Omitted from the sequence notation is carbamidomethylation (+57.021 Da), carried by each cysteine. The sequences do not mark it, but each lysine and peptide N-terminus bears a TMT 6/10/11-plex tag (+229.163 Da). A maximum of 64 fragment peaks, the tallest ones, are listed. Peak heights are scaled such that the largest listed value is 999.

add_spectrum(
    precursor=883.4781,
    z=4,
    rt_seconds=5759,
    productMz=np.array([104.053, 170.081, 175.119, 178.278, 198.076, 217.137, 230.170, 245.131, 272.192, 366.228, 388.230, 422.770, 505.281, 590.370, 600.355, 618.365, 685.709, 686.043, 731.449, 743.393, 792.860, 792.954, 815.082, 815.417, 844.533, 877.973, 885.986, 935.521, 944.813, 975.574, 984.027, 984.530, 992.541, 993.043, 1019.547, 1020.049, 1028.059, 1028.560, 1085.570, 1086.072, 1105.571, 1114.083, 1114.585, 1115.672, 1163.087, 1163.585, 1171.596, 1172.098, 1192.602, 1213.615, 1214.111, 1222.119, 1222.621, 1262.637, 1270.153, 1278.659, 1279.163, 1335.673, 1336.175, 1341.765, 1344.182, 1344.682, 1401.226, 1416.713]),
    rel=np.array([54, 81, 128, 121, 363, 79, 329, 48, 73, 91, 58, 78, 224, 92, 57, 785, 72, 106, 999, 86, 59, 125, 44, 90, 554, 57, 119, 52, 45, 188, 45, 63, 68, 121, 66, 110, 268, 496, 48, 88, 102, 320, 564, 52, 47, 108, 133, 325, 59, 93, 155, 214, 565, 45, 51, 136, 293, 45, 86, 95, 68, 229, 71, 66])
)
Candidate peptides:
1) STSIIIMLTDGDANVGESRPEKIQENVR [0.99]
Mods: only the fixed ones
Chemical formula: C144[13C]8H258N40[15N]2O51S
Monoisotopic mass: 3529.8816 Da
Share of listed intensity explained: 86%
Neutral mass: 3529.883 Da
Explained peaks:
ion	m/z
y1	175.119
y3	388.230
y7	1115.672
y9	1341.765
y11++	792.954
y13++	885.986
y14++	935.521
y15++	992.541
y16++	1028.059
y16+++	685.709
y17++	1085.570
y18++	1114.083
y19++	1171.596
y20++	1222.119
y20+++	815.082
y21++	1278.659
y22++	1344.182
b3	505.281
b4	618.365
b5	731.449
b6	844.533
b7	975.574
y15-NH3++	984.027
y16-NH3++	1019.547
y18-NH3++	1105.571
y19-NH3++	1163.087
y20-NH3++	1213.615
y21-NH3++	1270.153
y22-NH3++	1335.673
b4-H2O	600.355
a4	590.370
int IM-CO	217.137
int IM	245.131
Imm-M	104.053
cleaved tag	230.170
y16+++ iso1	686.043
y20+++ iso1	815.417
y15-NH3++ iso1	984.530
y15++ iso1	993.043
y16-NH3++ iso1	1020.049
y16++ iso1	1028.560
y17++ iso1	1086.072
y18++ iso1	1114.585
y19-NH3++ iso1	1163.585
y19++ iso1	1172.098
y20-NH3++ iso1	1214.111
y20++ iso1	1222.621
y21++ iso1	1279.163
y22-NH3++ iso1	1336.175

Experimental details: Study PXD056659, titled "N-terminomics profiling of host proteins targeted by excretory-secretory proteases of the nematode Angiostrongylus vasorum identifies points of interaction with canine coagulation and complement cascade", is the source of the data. Organisms in this study: Canis lupus familiaris and Angiostrongylus vasorum. Enzyme used for proteolysis: trypsin. MS instrument: Orbitrap Fusion Lumos | fragmentation: HCD.